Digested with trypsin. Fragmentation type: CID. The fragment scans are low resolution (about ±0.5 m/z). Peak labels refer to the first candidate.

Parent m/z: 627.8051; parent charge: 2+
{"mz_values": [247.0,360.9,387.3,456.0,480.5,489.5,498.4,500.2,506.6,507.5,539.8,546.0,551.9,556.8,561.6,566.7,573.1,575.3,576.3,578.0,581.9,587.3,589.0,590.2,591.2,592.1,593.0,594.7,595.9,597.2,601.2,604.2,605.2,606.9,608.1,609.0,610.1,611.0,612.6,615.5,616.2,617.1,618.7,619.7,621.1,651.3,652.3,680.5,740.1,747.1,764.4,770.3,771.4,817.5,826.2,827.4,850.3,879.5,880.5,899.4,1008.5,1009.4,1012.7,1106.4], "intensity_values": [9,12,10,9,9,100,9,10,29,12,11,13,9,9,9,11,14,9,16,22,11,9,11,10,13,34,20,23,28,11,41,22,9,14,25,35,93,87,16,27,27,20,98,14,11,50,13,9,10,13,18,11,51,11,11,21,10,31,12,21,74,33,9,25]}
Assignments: 651.3 (y5), 764.4 (y6), 879.5 (y7), 1008.5 (y8), 247.0 (b2), 604.2 (b5), 618.7 (precursor-H2O^2), 605.2 (b5 M+1), 652.3 (y5 M+1), 880.5 (y7 M+1), 1009.4 (y8 M+1)
Putative peptide: VM[Oxidation]EDISEIFR (0.99)
Mods: oxidation on M2
Elemental formula: C54H87N13O19S
Mass error: -0.4 ppm
Share of listed intensity explained: 25%
Neutral mass: 1253.596 Da